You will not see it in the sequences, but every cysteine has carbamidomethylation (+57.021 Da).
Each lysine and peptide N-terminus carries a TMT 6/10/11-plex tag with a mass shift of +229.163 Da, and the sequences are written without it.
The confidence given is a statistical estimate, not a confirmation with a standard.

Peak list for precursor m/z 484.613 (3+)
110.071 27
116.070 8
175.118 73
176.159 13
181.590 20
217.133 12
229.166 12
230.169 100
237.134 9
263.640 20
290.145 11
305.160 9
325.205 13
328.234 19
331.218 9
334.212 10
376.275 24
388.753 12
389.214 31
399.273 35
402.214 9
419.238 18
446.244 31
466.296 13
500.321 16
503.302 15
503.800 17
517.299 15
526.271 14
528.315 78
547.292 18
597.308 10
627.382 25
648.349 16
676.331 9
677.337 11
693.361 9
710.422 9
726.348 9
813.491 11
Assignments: 175.118: y1+, 230.169: cleaved tag, 305.160: y2-NH3+, 331.218: b1+, 388.753: y4++, 402.214: y3-NH3+, 419.238: y3+, 446.244: b2+, 503.800: y6++, 517.299: b5++, 547.292: b3+, 676.331: b4+
Top hit: TDTEKPFR, confident
PTMs: only the fixed ones; Explained intensity: 39%; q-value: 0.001; Protein match: Thyroid hormone receptor-associated protein 3 (THRAP3, A0A4X1VYM7); Protein positions: 398-405; Residues the ladder does not order: P6-F7
Likely co-fragmented peptide: VAEVTEAHVDR/3 at m/z 485.60, with 290.145: y2+, 389.214: y3+, 526.271: y4+, 597.308: y5+, 726.348: y6+

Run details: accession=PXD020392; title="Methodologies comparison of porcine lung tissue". The sample under study is from Sus scrofa domesticus. Recorded for this sample: material: lung tissue; tmt mix: control and hydrogen sulfide inhalation lung samples; fraction: fraction 4. Cleaved with trypsin. MS2 spectra: HCD, acquired on Orbitrap Fusion Lumos.